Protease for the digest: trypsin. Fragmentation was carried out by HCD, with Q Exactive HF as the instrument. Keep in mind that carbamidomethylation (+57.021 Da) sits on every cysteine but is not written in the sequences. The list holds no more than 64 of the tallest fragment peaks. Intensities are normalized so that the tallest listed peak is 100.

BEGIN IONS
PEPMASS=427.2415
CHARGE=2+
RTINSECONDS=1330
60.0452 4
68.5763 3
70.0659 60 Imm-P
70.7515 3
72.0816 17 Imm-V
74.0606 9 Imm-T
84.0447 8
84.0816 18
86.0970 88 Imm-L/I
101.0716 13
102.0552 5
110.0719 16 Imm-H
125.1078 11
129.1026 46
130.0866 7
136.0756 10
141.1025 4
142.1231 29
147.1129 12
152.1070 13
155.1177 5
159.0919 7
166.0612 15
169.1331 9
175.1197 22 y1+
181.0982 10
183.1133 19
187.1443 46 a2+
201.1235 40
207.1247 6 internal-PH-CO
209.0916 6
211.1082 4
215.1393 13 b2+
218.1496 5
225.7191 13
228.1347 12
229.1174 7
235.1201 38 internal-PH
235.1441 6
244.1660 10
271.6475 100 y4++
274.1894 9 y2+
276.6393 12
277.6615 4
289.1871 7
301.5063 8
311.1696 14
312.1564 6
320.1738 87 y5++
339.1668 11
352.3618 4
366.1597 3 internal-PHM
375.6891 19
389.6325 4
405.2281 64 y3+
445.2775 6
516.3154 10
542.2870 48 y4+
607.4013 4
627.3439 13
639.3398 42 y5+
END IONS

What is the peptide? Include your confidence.
  LTPHMVR (prob. 95%)